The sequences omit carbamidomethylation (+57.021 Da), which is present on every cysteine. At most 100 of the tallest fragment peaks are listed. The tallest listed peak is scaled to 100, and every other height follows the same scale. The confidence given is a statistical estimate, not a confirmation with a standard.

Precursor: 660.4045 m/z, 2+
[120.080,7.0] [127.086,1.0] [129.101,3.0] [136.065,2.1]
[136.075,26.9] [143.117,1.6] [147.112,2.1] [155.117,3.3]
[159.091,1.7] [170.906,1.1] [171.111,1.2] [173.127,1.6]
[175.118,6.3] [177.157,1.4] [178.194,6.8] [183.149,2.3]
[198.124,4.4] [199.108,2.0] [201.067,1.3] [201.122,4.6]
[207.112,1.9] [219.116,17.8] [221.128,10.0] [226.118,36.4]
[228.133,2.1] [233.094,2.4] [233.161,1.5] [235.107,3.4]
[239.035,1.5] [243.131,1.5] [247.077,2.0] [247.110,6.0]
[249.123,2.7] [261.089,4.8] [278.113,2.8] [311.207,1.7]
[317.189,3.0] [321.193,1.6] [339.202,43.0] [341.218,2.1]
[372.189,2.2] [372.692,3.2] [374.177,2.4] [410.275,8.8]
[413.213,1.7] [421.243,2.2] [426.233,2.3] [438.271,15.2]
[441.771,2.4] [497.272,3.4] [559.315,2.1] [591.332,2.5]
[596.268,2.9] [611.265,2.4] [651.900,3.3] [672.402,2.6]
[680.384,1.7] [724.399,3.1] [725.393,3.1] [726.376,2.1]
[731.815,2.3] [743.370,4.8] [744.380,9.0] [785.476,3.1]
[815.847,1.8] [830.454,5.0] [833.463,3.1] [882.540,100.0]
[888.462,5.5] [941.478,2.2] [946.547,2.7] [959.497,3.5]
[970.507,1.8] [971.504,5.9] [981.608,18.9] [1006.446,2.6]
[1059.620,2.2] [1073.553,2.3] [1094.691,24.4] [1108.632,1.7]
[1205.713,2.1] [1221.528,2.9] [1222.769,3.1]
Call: PQLVPILIEAAR (confidence 0.99)
Mods: none
Molecular formula: C61H106N16O16
Precursor error: -2.1 ppm
Matched intensity: 56%
Bonds covered: 8 of 11
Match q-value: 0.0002
Cleavage: one end was not made by the enzyme
Residues the ladder does not order: P1-Q2, I8-E9
Peak assignments:
  175.118 y1
  198.124 a2
  226.118 b2
  243.131 IE internal
  311.207 a3
  317.189 y3
  321.193 b3-H2O
  339.202 b3
  341.218 QLV internal
  410.275 a4
  421.243 b4-NH3
  438.271 b4
  441.771 y8 2+
  559.315 y5
  651.900 precursor-NH3 2+
  672.402 y6
  785.476 y7
  882.540 y8
  981.608 y9
  1094.691 y10
  1205.713 y11-NH3

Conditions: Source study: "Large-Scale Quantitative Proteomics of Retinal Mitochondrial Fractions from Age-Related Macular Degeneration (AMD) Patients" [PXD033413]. Origin (species): Homo sapiens. Sample details: material: retinal pigment epithelium, organelle-enriched fraction; clinical group: no AMD (Minnesota Grading System stage 1). The digestion used trypsin. The instrument used was Orbitrap Fusion Lumos.